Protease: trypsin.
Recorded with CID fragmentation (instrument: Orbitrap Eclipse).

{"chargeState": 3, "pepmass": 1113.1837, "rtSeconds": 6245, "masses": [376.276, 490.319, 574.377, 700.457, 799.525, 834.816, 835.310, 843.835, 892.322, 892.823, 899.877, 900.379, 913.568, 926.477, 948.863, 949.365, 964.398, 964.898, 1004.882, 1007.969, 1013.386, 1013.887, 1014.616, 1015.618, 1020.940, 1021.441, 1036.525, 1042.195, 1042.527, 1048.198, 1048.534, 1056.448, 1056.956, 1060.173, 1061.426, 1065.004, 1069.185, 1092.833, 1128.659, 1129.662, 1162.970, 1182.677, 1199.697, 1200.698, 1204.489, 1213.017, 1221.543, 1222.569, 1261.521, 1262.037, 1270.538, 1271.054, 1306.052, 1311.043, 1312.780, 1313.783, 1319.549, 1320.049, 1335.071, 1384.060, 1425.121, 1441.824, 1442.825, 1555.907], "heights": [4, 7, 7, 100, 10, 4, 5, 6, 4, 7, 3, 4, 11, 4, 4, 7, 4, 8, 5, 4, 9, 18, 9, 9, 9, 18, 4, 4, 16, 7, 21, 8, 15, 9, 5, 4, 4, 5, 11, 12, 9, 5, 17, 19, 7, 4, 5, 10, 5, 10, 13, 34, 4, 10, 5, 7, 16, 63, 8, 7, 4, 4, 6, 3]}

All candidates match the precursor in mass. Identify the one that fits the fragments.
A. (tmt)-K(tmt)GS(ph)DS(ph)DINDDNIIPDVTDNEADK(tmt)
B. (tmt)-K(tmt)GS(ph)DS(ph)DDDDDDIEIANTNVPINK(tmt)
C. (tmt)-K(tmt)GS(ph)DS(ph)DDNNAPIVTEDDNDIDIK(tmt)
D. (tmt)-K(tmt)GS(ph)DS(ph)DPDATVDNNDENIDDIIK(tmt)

Choice B, (tmt)-K(tmt)GS(ph)DS(ph)DDDDDDIEIANTNVPINK(tmt).

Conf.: 99%
Explained peaks:
* 376.276 = y1+
* 490.319 = y2+
* 700.457 = y4+
* 799.525 = y5+
* 834.816 = b10++
* 835.310 = b10++ isotope
* 892.322 = b11++
* 892.823 = b11++ isotope
* 899.877 = b12-H3PO4++
* 900.379 = b12-H3PO4++ isotope
* 913.568 = y6+
* 926.477 = b4+
* 948.863 = b12++
* 949.365 = b12++ isotope
* 964.398 = b13-H3PO4++
* 964.898 = b13-H3PO4++ isotope
* 1004.882 = b13-NH3++
* 1013.386 = b13++
* 1013.887 = b13++ isotope
* 1014.616 = y7+
* 1015.618 = y7+ isotope
* 1020.940 = b14-H3PO4++
* 1021.441 = b14-H3PO4++ isotope
* 1128.659 = y8+
* 1129.662 = y8+ isotope
* 1182.677 = y9-NH3+
* 1199.697 = y9+
* 1200.698 = y9+ isotope
* 1204.489 = b17-NH3++
* 1311.043 = b19-NH3++
* 1312.780 = y10+
* 1313.783 = y10+ isotope
* 1319.549 = b19++
* 1441.824 = y11+
* 1442.825 = y11+ isotope